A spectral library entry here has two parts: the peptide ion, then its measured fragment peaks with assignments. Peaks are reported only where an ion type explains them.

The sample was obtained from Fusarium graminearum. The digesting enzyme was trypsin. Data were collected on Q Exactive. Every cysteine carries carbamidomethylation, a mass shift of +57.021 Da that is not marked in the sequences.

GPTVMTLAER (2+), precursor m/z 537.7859
84.045 0.08 <imm(E-H2O)> / 86.097 0.68 <imm(L/I)> / 104.053 0.05 <imm(M)> / 127.087 0.46 <a2> / 155.082 0.37 <b2> / 173.129 0.10 <int(TV-CO)> / 175.119 0.23 <y1> / 183.113 0.22 <int(TV-H2O)>
201.124 0.04 <int(TV)> / 228.135 0.14 <a3> / 238.119 0.35 <b3-H2O> / 256.130 0.36 <b3> / 304.162 0.04 <y2> / 327.203 0.11 <a4> / 337.188 0.12 <b4-H2O> / 355.199 0.04 <b4>
358.174 0.06 <y3-NH3> / 375.200 0.13 <y3> / 488.287 0.12 <y4> / 589.332 0.52 <y5> / 702.362 0.07 <y6-H2O> / 720.373 1.00 <y6> / 819.442 0.41 <y7> / 920.489 0.35 <y8>
How sure: 99%

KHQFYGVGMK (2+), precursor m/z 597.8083
84.045 0.18 <imm(Q-NH3)> / 84.082 1.00 <imm(K-NH3)> / 101.072 0.25 <imm(Q)> / 101.108 0.08 <a1> / 104.054 0.17 <imm(M)> / 110.072 0.86 <imm(H)> / 120.081 0.11 <imm(F)> / 129.103 0.96 <y1-H2O>
130.087 0.33 <y1-NH3> / 136.076 0.18 <imm(Y)> / 147.113 0.58 <y1> / 249.135 0.08 <b2-NH3> / 266.126 0.22 <int(HQ)> / 266.161 0.18 <b2> / 278.154 0.12 <y2> / 335.175 0.32 <y3>
377.194 0.06 <b3-NH3> / 394.221 0.06 <b3> / 434.246 0.10 <y4> / 491.267 0.20 <y5> / 516.243 0.16 <b9-NH3^2> / 533.762 0.63 <y9^2> / 589.293 0.06 <p-NH3^2> / 654.330 0.20 <y6>
761.379 0.05 <b6> / 801.399 0.37 <y7> / 912.432 0.28 <y8-NH3> / 917.467 0.08 <b8> / 929.456 0.39 <y8> / 1048.513 0.06 <b9> / 1066.517 0.17 <y9>
How sure: 99%

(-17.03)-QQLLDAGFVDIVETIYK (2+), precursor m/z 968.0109
240.099 0.39 <b2> / 310.174 0.11 <y2> / 325.188 0.27 <a3> / 342.203 0.23 <int(LLD)> / 353.182 1.00 <b3> / 423.264 0.06 <y3> / 438.272 0.12 <a4> / 466.266 0.27 <b4>
524.309 0.18 <y4> / 581.294 0.25 <b5> / 652.330 0.12 <b6> / 653.345 0.24 <y5> / 709.354 0.10 <b7> / 752.421 0.17 <y6> / 980.533 0.17 <y8> / 1079.596 0.22 <y9>
1283.697 0.28 <y11> / 1354.731 0.11 <y12> / 1469.752 0.12 <y13>
How sure: 99%

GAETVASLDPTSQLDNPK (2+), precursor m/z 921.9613
129.066 0.09 <b2> / 173.129 0.06 <int(TV-CO)> / 183.113 0.05 <int(TV-H2O)> / 201.088 0.04 <int(AE)> / 201.124 0.05 <int(TV)> / 213.088 0.10 <int(DP)> / 231.098 0.06 <int(ET)> / 244.166 0.10 <y2>
258.109 0.11 <b3> / 314.134 0.04 <int(DPT)> / 341.147 0.29 <b4-H2O> / 341.184 0.04 <y3-NH3> / 358.209 0.13 <y3> / 359.157 0.14 <b4> / 387.190 0.04 <int(ASLD)> / 413.204 0.05 <int(SLDP)>
414.199 0.05 <int(PTSQ)> / 440.215 0.30 <b5-H2O> / 458.228 0.09 <b5> / 473.237 0.09 <y4> / 501.269 0.04 <a6> / 511.254 0.12 <b6-H2O> / 529.268 0.05 <b6> / 586.322 0.10 <y5>
598.284 0.06 <b7-H2O> / 642.312 0.12 <int(PTSQLD)> / 714.380 0.06 <y6> / 801.408 0.08 <y7> / 902.463 0.04 <y8> / 981.502 0.04 <y9-H2O> / 982.494 0.08 <y9-NH3> / 999.513 1.00 <y9>
1114.541 0.48 <y10> / 1227.626 0.21 <y11> / 1314.658 0.40 <y12> / 1367.689 0.04 <y13-H2O> / 1385.695 0.52 <y13> / 1484.753 0.06 <y14>
How sure: 99%